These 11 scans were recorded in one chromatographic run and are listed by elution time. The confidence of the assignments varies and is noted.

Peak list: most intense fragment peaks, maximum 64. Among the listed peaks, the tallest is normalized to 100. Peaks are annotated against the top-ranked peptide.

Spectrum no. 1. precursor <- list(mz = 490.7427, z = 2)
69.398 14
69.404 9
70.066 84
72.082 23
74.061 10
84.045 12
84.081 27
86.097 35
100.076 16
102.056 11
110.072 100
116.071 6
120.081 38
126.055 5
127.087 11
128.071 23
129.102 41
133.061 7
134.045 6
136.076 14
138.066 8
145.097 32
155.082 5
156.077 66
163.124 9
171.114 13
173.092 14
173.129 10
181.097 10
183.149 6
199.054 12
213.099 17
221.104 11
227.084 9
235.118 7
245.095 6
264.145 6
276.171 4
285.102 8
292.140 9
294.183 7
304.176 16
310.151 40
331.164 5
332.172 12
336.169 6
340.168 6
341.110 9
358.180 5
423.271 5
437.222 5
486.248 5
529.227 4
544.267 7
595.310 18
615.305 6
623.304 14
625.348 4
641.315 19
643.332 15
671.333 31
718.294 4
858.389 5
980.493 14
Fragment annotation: no assignments
Interpretation: none found

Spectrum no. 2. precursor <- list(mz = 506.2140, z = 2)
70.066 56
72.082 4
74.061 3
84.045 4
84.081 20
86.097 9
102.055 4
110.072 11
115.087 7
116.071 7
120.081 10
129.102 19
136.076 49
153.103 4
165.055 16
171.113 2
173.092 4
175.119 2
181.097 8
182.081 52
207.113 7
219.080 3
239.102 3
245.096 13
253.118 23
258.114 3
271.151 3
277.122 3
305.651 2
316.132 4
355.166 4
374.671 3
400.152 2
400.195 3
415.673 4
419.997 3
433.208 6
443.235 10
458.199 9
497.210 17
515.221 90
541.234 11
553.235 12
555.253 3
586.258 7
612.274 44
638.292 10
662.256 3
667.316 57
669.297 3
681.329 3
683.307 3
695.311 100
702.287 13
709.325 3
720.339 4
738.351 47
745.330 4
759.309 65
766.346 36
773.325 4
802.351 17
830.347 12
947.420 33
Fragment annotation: y1 at 182.081 | y2 at 253.118 | y3 at 400.152 | y4 at 497.210 | b3 at 271.151 | b4 at 400.195 | b5 at 515.221 | b5^2 at 258.114 | b6 at 612.274 | b7 at 759.309 | b8 at 830.347 | b8^2 at 415.673 | y4-CH4SO at 433.208 | b7-CH4SO at 695.311 | b8-CH4SO at 766.346 | a8 at 802.351 | internal M(+15.99)A at 219.080 | internal PM(+15.99) at 245.096 | internal PM(+15.99)A at 316.132 | internal GRED at 458.199 | P immonium at 70.066 | E-H2O immonium at 84.045 | E immonium at 102.055 | Y immonium at 136.076
Interpretation: GGREDPM(+15.99)AY
Confidence: high
Theoretical neutral mass: 1010.4127 Da; Order taken from the database: G1-R3

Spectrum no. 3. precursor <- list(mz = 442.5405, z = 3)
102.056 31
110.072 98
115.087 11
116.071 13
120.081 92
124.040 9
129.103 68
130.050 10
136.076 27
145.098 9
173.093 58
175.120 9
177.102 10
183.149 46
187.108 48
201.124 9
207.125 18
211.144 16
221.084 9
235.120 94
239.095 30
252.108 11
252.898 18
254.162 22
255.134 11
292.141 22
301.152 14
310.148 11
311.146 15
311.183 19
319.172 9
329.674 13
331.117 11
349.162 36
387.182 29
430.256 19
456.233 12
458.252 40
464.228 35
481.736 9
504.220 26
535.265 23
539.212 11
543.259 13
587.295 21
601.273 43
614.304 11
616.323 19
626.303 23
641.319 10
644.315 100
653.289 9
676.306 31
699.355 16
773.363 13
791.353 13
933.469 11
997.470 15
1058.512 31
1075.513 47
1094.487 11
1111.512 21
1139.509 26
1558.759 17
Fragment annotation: y2 at 187.108 | y3 at 301.152 | y5 at 535.265 | b2 at 254.162 | b3 at 311.183 | b4 at 458.252 | b5 at 587.295 | b6 at 644.315 | b7 at 791.353 | b10 at 1139.509 | b6-H2O at 626.303 | b10-CH4SO at 1075.513 | a4 at 430.256 | a6 at 616.323 | a10 at 1111.512 | internal PHN at 349.162 | E immonium at 102.056 | H immonium at 110.072 | F immonium at 120.081
Interpretation: RPGFEGM(+15.99)PHNPA
Confidence: very high
Theoretical neutral mass: 1324.5983 Da; Order taken from the database: R1-P2, P8-H9, P11-A12

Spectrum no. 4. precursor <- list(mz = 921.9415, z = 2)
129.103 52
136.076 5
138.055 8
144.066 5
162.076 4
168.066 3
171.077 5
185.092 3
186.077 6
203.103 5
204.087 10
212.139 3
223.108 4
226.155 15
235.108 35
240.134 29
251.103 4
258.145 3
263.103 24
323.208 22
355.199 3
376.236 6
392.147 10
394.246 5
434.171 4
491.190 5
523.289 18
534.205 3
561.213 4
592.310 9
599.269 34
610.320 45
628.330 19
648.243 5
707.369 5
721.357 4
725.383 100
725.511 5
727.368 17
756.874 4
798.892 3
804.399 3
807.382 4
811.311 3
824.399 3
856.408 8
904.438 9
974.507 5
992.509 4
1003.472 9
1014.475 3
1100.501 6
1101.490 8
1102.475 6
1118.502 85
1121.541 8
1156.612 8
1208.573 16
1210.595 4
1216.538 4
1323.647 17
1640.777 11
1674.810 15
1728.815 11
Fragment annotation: y2 at 203.103 | y6 at 628.330 | y7 at 725.383 | y12 at 1323.647 | b2 at 263.103 | b3 at 392.147 | b8 at 1003.472 | b9 at 1118.502 | b14 at 1640.777 | y2-H2O at 185.092 | y6-H2O at 610.320 | y7-H2O at 707.369 | y11-H2O at 1208.573 | b9-H2O at 1100.501 | b10-H2O^2 at 599.269 | a2 at 235.108 | internal KP at 226.155 | internal EK-H2O at 240.134 | internal EK at 258.145 | internal PPK at 323.208 | internal EKP at 355.199 | internal PPKA at 394.246 | internal PPKAE at 523.289
Interpretation: DFEKPKEEDPPKAESP
Confidence: high
Theoretical neutral mass: 1841.8683 Da; Order taken from the database: D1-F2, P5-E8, P11-E14, S15-P16

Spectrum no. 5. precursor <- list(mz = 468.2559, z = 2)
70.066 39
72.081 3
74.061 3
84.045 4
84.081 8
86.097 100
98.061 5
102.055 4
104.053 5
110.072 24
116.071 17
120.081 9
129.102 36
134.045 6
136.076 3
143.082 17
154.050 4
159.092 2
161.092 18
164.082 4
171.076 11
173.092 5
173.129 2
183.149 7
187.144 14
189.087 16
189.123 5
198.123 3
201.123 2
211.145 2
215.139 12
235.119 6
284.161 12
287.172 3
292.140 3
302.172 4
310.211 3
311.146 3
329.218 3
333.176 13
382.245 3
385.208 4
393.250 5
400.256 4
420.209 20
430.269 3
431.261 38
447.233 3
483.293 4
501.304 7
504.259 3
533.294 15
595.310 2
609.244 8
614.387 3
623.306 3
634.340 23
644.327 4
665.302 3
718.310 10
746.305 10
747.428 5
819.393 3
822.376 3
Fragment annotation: y1 at 134.045 | y3 at 333.176 | y4 at 420.209 | y5 at 533.294 | y6 at 634.340 | y7 at 747.428 | b2 at 189.087 | b3 at 302.172 | b2-H2O at 171.076 | b3-H2O at 284.161 | b4-H2O at 385.208 | a2 at 161.092 | internal SKA at 287.172 | internal LSK at 329.218 | internal LSKA at 400.256 | internal TLSK at 430.269 | T immonium at 74.061 | K-NH3 immonium at 84.081 | L/I immonium at 86.097
Interpretation: STLTLSKAD
Confidence: very high
Theoretical neutral mass: 934.4971 Da; Order taken from the database: S1-T2, K7-A8

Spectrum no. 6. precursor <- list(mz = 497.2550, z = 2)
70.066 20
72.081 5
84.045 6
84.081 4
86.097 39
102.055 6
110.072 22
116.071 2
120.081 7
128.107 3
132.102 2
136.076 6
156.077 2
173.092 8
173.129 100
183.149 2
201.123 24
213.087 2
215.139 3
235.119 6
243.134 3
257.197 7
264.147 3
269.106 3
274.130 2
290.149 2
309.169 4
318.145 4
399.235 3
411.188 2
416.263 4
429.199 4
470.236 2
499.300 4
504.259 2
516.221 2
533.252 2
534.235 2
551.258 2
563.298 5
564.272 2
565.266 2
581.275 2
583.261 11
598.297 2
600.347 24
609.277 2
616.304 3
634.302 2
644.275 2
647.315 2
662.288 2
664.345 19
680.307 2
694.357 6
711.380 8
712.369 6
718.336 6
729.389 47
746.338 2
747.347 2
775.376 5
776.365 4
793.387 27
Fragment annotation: y1 at 132.102 | y3 at 416.263 | y4 at 563.298 | y5 at 664.345 | y6 at 793.387 | b2 at 201.123 | y2-NH3 at 243.134 | y3-NH3 at 399.235 | y4-CH4SO at 499.300 | y5-CH4SO at 600.347 | y5-NH3 at 647.315 | y6-CH4SO at 729.389 | y6-H2O at 775.376 | y6-NH3 at 776.365 | a2 at 173.129 | internal TM(+15.99)RQ at 533.252 | internal ETM(+15.99)R at 534.235 | E-H2O immonium at 84.045 | L/I immonium at 86.097 | E immonium at 102.055
Interpretation: SLETM(+15.99)RQL
Confidence: high
Theoretical neutral mass: 992.4961 Da; Order taken from the database: S1-L2, R6-Q7

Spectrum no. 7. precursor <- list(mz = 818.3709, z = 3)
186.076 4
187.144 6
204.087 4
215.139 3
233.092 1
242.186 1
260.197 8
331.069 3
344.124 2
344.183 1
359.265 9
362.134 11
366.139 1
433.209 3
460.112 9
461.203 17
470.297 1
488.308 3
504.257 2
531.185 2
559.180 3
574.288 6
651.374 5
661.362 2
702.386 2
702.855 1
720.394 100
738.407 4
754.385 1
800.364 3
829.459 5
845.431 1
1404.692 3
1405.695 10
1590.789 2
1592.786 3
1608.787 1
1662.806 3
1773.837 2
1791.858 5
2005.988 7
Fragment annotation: no assignments
Interpretation: not identified

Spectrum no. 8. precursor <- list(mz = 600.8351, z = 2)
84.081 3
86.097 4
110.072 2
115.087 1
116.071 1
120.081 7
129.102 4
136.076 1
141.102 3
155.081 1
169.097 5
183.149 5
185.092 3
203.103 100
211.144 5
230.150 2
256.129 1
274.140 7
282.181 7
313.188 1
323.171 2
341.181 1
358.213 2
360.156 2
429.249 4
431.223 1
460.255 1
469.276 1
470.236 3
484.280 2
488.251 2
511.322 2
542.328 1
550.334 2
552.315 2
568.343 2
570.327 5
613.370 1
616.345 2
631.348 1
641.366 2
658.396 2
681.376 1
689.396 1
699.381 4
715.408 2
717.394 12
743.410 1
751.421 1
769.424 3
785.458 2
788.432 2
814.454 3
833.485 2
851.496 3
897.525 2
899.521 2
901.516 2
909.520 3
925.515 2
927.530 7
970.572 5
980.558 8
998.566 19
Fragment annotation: y2 at 203.103 | y3 at 274.140 | y5 at 484.280 | y6 at 631.348 | b2 at 230.150 | b6 at 570.327 | b7 at 717.394 | b8 at 814.454 | b9 at 927.530 | b10 at 998.566 | y2-H2O at 185.092 | y3-H2O at 256.129 | b6-H2O at 552.315 | b7-H2O at 699.381 | b9-H2O at 909.520 | b10-H2O at 980.558 | a6 at 542.328 | a7 at 689.396 | a10 at 970.572 | internal AP-CO at 141.102 | internal GP at 155.081 | internal AP at 169.097 | internal PL-CO at 183.149 | internal PL at 211.144 | internal PLA at 282.181 | internal GPSV at 341.181 | internal FPL at 358.213 | internal FPLA at 429.249 | internal PSVFPL at 641.366 | K-NH3 immonium at 84.081 | L/I immonium at 86.097 | F immonium at 120.081
Interpretation: TKGPSVFPLAPS
Confidence: high
Theoretical neutral mass: 1199.6550 Da; Order taken from the database: T1-K2, G3-V6, P11-S12

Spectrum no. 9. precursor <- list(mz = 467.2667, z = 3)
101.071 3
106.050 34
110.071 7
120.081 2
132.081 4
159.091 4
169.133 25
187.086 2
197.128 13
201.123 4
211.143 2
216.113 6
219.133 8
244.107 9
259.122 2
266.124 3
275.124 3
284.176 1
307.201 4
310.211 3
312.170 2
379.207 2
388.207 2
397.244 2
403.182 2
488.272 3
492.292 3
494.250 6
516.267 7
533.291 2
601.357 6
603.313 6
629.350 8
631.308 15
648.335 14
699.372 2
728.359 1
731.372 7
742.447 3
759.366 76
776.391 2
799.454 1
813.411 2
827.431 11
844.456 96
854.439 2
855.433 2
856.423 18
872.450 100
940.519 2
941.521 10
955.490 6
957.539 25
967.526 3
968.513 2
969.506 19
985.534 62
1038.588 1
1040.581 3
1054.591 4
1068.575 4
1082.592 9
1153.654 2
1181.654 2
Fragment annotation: y1 at 106.050 | y2 at 219.133 | b2 at 244.107 | b4 at 494.250 | b5 at 631.308 | b6 at 759.366 | b7 at 872.450 | b8 at 985.534 | b9 at 1082.592 | b10 at 1181.654 | y2-H2O at 201.123 | y4-H2O at 397.244 | b7-H2O at 854.439 | b8-H2O at 967.526 | b8-NH3 at 968.513 | a2 at 216.113 | a5 at 603.313 | a6 at 731.372 | a7 at 844.456 | a8 at 957.539 | a9 at 1054.591 | a10 at 1153.654 | internal PV-CO at 169.133 | internal PV at 197.128 | internal IP at 211.143 | internal HQ at 266.124 | internal HH at 275.124 | internal IPV at 310.211 | internal HQI at 379.207 | internal LHH at 388.207 | internal HHQ at 403.182 | internal HQII at 492.292 | internal LHHQ at 516.267 | Q immonium at 101.071 | H immonium at 110.071 | W immonium at 159.091
Interpretation: GWLHHQIIPVLS
Confidence: very high
Theoretical neutral mass: 1398.7772 Da; Order taken from the database: G1-W2, L3-H4

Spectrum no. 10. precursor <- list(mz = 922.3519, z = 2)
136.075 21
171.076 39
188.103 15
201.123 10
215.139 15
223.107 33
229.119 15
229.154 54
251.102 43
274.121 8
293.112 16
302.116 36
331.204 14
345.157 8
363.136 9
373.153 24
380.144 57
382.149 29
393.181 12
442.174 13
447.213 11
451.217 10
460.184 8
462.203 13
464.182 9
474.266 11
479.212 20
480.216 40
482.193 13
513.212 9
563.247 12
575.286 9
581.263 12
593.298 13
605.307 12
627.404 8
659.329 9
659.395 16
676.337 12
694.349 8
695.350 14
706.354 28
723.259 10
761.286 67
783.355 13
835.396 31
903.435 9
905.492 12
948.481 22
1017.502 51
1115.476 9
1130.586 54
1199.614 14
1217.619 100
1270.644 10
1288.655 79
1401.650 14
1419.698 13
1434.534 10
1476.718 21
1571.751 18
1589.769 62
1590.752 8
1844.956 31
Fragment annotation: no assignments
Interpretation: no reliable match

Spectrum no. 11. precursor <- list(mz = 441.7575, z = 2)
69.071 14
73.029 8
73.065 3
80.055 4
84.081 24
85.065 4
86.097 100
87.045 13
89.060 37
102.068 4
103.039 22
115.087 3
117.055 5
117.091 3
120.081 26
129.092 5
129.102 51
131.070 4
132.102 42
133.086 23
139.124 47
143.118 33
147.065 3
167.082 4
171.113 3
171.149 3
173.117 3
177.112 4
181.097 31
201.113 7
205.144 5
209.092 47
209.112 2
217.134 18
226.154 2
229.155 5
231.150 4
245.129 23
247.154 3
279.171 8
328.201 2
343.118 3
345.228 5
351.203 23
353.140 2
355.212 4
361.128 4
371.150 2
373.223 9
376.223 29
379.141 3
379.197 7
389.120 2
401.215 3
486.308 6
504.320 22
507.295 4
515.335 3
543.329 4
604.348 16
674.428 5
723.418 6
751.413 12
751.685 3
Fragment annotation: y1 at 132.102 | y2 at 279.171 | y3 at 376.223 | y4 at 504.320 | y6 at 674.428 | b2 at 209.092 | b4 at 379.197 | b5 at 507.295 | b6 at 604.348 | b7 at 751.413 | y4-H2O at 486.308 | a2 at 181.097 | a4 at 351.203 | a7 at 723.418 | internal GL-CO at 143.118 | internal GL at 171.113 | internal PF-CO at 217.134 | internal KP at 226.154 | internal PF at 245.129 | internal KPF at 373.223 | K-NH3 immonium at 84.081 | L/I immonium at 86.097 | F immonium at 120.081
Interpretation: (-17.03)-QPGLKPFL
Confidence: moderate

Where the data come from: In terms of species, the sample is from Homo sapiens. Enamel etched with 1.5 M HCl (three 4-min or one 10-min incubation), dried, desalted on SDB-XC StageTips; nanoLC on 50 cm C18 column, Q Exactive Plus, data-dependent HCD MS/MS. Recorded for this sample: material: tooth enamel (archaeological remains). The peptides were not produced by a protease digestion step.